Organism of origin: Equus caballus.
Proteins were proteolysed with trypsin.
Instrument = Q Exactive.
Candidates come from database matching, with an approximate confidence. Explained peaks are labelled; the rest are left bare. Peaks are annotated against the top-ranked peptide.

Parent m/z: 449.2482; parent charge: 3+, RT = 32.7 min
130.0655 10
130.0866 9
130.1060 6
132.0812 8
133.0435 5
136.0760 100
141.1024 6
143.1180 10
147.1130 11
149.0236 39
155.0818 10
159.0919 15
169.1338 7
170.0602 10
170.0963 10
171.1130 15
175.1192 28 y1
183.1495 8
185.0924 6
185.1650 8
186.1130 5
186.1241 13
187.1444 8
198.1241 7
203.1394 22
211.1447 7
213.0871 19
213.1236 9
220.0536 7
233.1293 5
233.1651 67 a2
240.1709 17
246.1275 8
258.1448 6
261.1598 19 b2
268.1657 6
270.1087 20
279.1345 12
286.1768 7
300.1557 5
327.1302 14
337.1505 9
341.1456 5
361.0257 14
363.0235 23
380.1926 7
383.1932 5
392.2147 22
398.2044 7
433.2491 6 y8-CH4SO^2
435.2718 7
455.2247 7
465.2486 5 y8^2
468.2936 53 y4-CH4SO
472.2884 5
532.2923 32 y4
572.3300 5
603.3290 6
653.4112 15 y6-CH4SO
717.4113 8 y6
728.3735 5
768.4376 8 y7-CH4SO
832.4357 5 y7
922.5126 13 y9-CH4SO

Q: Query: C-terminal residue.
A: Residue: arginine (R).

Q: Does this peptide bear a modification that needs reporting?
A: Yes, record oxidation on M11.

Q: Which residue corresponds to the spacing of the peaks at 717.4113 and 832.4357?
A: Gap of 115.0244 observed, consistent with residue mass 115.0269 for aspartate (D).

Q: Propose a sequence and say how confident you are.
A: FLVGPDGKPIM(ox)R - high, 99%